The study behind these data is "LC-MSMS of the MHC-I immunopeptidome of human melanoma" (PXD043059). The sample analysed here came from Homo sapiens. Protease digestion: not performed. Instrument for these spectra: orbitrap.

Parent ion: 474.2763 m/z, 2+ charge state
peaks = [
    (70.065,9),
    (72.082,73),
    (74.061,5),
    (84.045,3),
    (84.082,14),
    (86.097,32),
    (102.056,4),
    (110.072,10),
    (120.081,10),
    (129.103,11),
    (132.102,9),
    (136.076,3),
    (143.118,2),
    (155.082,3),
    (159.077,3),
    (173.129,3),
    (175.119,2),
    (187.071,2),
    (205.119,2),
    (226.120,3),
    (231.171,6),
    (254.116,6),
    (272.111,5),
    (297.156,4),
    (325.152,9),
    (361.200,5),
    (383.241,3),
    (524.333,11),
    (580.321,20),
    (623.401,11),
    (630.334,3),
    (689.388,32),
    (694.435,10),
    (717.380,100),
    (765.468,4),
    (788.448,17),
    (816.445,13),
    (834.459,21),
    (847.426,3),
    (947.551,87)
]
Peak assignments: {"y(1)+ +L": 132.10, "y(2)+ +V": 231.17, "y(4)+ +RH": 524.33, "y(5)+ +V": 623.40, "y(6)+ +A": 694.44, "y(7)+ +A": 765.47, "y(7)++": 383.24, "b(3)+ +[Gln->pyro-Glu]-QAA": 254.12, "b(4)+ +A": 325.15, "b(6)+ +VR": 580.32, "b(7)+ +H": 717.38, "b(8)+ +V": 816.45, "a(1)+": 84.05, "a(2)+": 155.08, "a(3)+": 226.12, "a(4)+": 297.16, "a(7)+": 689.39, "a(8)+": 788.45, "immonium V": 72.08, "immonium L/I": 86.10, "immonium H": 110.07}
Interpretation: [Gln->pyro-Glu]-QAAAVRHVL, 99%
Mods: cyclisation to pyroglutamate on the N-terminus
Elemental formula: C42H70N14O11
Monoisotopic mass: 946.5348 Da
Mass error: +3.4 ppm
Backbone bonds with an ion: 7 of 8
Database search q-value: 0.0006
Source protein: Protein HGH1 homolog (HGH1, Q9BTY7)
Protein's organism: Homo sapiens